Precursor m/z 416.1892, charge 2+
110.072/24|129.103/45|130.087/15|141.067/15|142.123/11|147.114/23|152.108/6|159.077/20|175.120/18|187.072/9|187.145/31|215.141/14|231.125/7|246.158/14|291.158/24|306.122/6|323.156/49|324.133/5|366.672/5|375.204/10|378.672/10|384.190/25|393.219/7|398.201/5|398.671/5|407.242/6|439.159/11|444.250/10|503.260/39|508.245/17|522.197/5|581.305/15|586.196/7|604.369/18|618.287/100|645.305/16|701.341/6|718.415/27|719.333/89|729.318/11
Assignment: GEHDM(+15.99)VK
Reliability: 0.99
PTMs: oxidation on M5
Chemical formula: C33H54N10O13S
Matched intensity: 44%
Bond coverage: 5 of 6
Specificity: one end was not made by the enzyme
Residues the ladder does not order: G1-E2
Annotation:
110.072/24 imm H|129.103/45 y1-H2O|130.087/15 y1-NH3|141.067/15 ?|142.123/11 ?|147.114/23 y1|152.108/6 ?|159.077/20 a2|175.120/18 ?|187.072/9 b2|187.145/31 ?|215.141/14 ?|231.125/7 ?|246.158/14 ?|291.158/24 y5-CH4SO^2+|306.122/6 b3-H2O|323.156/49 y5^2+|324.133/5 b3|366.672/5 ?|375.204/10 ?|378.672/10 y6-H2O^2+|384.190/25 parent-CH4SO^2+|393.219/7 y3|398.201/5 ?|398.671/5 ?|407.242/6 ?|439.159/11 b4|444.250/10 y4-CH4SO|503.260/39 ?|508.245/17 y4|522.197/5 b5-CH4SO|581.305/15 y5-CH4SO|586.196/7 b5|604.369/18 ?|618.287/100 ?|645.305/16 y5|701.341/6 ?|718.415/27 ?|719.333/89 ?|729.318/11 ?

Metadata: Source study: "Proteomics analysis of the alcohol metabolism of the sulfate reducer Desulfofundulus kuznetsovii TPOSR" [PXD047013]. The analysed material came from Desulfofundulus sp. TPOSR. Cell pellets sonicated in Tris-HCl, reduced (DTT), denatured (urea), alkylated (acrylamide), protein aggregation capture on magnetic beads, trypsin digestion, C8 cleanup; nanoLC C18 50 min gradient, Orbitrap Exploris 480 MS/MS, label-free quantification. Experimental condition: strain: TPOSR (DSM 110707); genome: GCF_011393055.1; material: cells; treatment: methanol (20 mM) as electron donor; time: mid-exponential phase. The proteins were cleaved with trypsin. For these measurements the instrument was Orbitrap Exploris 480 and fragmentation was done by HCD.